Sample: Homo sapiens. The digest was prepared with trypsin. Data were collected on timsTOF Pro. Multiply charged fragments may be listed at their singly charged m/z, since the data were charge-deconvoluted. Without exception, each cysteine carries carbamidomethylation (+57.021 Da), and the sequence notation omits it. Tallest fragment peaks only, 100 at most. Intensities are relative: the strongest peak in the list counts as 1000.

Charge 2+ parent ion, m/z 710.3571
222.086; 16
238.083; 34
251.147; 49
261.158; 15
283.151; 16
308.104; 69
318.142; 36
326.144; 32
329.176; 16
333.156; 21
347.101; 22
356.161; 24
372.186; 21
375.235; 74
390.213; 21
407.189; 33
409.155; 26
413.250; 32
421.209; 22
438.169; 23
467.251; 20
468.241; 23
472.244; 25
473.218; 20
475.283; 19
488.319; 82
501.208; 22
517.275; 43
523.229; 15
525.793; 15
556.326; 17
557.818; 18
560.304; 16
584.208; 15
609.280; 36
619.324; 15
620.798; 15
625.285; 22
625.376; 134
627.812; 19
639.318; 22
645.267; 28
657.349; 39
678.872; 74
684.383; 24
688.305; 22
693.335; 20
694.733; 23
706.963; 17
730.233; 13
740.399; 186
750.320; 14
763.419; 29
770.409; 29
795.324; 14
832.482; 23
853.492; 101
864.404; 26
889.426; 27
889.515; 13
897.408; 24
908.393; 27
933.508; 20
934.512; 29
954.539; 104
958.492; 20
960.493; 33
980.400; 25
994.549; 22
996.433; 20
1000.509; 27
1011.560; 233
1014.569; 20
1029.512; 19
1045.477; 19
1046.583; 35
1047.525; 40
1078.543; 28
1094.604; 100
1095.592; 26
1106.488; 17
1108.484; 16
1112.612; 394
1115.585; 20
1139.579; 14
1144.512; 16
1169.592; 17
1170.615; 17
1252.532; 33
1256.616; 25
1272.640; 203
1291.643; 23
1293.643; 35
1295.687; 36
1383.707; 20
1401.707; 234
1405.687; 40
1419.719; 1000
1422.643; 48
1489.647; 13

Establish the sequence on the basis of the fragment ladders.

The uncharged mass of the precursor at m/z 710.3571 (2+) is 1418.700 Da.

y ions: C-terminus first, starting mass water plus a proton (19.018):
y? 375.235: +356.217 = an unassigned stretch
y? 488.319: +113.084 = L/I
y? 625.376: +137.057 = H
y? 740.399: +115.023 = D
y? 853.492: +113.093 = L/I
y? 954.539: +101.047 = T
y? 1011.560: +57.021 = G
y? 1112.612: +101.052 = T
y? 1272.640: +160.028 = C(+57.02)
Remaining mass between the last y ion and MH+: 147.07 = F

b series from the N-terminal end, starting value H+ (1.007):
b2 308.104: +307.097 = possibly C(+57.02) + F (order not shown)
b3 409.155: +101.051 = T
b? 795.324: +386.169 = an unassigned stretch
b? 1045.477: +250.153 = possibly H + L/I (order not shown)
End of the b ladder to MH+ - H2O: 356.22 = an unassigned stretch

Partial sequence: FCTGTLDHL(356.217 Da). Each L may be isoleucine.

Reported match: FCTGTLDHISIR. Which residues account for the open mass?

- SIR: calculated 356.217, observed 356.217
Total: 1418.698 Da calculated, 1418.700 Da from the precursor.

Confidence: almost certain, 99%
Peak identities: 308.104 (b2), 375.235 (y3), 409.155 (b3), 488.319 (y4), 625.376 (y5), 627.812 (y11-H2O++), 740.399 (y6), 795.324 (b7), 853.492 (y7), 954.539 (y8), 994.549 (y9-NH3), 1011.560 (y9), 1045.477 (b9), 1094.604 (y10-H2O), 1095.592 (y10-NH3), 1112.612 (y10), 1272.640 (y11)